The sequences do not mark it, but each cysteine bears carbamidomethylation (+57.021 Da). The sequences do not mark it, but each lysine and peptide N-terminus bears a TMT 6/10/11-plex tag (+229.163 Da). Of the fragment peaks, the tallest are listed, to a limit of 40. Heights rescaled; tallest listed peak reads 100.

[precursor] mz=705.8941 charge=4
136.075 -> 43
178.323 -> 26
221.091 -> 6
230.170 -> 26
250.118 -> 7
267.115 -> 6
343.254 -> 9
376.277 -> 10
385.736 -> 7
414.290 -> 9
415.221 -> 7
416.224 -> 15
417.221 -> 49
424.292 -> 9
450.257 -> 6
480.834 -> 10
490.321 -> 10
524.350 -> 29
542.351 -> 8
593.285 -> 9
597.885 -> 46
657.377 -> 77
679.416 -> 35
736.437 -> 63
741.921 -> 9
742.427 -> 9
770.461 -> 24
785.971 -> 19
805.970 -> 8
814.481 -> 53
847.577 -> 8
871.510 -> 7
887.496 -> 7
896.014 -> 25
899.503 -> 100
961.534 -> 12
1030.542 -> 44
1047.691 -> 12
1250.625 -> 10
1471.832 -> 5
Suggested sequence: IAQDLEMYGVNYFSIKNK
Chance of being right: 99%
Chemical formula: C121[13C]12H209N26[15N]3O35S
Calculated mass: 2819.5500 Da
Bond coverage: 17 of 17
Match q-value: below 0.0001
Protein: Moesin (MSN, P26038)
Position in protein: 194-211
Protein's organism: Homo sapiens
Peak identities: immonium Y (136.075), int. YG (221.091), tag ion (230.170), b1 (343.254), y1 (376.277), b2 (414.290), y3^2 (424.292), y4^2 (480.834), y2 (490.321), y5^2 (524.350), b3 (542.351), y6^2 (597.885), b4 (657.377), y7^2 (679.416), y8^2 (736.437), b5 (770.461), y9^2 (785.971), y10-17^2 (805.970), y10^2 (814.481), y3 (847.577), a6 (871.510), y11-17^2 (887.496), y11^2 (896.014), b6 (899.503), y12^2 (961.534), b7 (1030.542), y5 (1047.691), b9 (1250.625)

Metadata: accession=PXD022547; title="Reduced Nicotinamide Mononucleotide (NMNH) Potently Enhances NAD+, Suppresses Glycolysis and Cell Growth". The biological source of the sample is Homo sapiens. Conditions of this sample: material: cultured cells. Digestion was done with trypsin. Instrument: Orbitrap Fusion Lumos (fragmentation by HCD).